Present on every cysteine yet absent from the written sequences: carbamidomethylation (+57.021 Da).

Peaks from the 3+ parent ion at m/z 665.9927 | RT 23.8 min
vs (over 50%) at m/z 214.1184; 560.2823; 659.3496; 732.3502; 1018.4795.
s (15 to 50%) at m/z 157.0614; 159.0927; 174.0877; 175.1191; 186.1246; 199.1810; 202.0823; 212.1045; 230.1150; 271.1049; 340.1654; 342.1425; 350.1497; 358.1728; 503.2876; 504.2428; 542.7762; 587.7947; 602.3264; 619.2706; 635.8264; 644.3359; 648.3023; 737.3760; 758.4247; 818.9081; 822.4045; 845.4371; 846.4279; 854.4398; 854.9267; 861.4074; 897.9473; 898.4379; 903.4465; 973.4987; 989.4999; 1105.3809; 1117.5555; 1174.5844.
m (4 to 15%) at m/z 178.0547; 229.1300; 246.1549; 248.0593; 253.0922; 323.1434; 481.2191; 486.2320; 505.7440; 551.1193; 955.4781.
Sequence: NSSAYWLGQKENDSLQR [very strong]
Modified residues: none
Calculated monoisotopic mass: 1994.9446 Da
Mass error: +5.8 ppm
Explained intensity: 32%
Cleavages seen: 9 of 16
Matched peaks:
  159.09 immonium W
  174.09 a2
  175.12 y1
  202.08 b2
  271.10 b3-H2O
  342.14 b4-H2O
  350.15 int(YW)
  358.17 y6-NH3^2
  587.79 y10^2
  635.83 y11-NH3^2
  644.34 y11^2
  737.38 y12^2
  818.91 y13^2
  861.41 y7
  897.95 y15^2
  989.50 y8
  1117.56 y9
  1174.58 y10

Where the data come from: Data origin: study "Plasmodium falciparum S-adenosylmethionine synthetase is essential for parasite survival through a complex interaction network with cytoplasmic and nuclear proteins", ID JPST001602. Conditions of this sample: organism: Plasmodium falciparum; strain: NF54; extract: streptavidin pull-down of biotinylated proteins; method: nanoLC-MS/MS Orbitrap Exploris 480 DDA positive mode. Proteolytic enzyme: trypsin. Fragmentation: HCD.